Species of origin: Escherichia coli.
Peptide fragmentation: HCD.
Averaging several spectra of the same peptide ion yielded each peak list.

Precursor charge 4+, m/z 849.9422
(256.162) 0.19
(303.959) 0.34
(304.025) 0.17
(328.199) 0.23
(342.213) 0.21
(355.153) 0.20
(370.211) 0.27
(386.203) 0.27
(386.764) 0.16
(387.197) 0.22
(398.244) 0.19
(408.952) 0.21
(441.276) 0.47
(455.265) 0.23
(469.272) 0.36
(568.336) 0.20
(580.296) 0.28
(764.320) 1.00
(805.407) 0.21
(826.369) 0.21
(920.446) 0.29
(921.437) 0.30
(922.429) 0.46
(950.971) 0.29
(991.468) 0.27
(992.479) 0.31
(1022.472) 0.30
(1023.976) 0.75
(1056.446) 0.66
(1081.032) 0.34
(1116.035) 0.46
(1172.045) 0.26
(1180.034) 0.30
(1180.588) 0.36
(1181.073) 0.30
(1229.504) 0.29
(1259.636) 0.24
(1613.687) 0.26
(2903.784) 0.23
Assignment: LGAAGVVVAGSGVQAIFGTKSDNLKTEMDEYIR (confidence 0.90)
Mods: none
Monoisotopic mass: 3395.7395 Da
Explained intensity: 38%
Protein match: PTS system glucose-specific EIICB component (ptsG, P69786)
Residues whose order the peaks leave open: L1-G5, V8-V13, A15-I16, F17-K20, S21-K25, T26-E27, M28-D29, E30-R33
Assigned peaks:
- y4, 580.296
- y6, 826.369
- y8, 1056.446
- y13, 1613.687
- y17^2, 1023.976
- y19^2, 1116.035
- y20^2, 1180.034
- b5, 370.211
- b6, 469.272
- b7, 568.336
- a5, 342.213
- a6, 441.276
- GVV internal, 256.162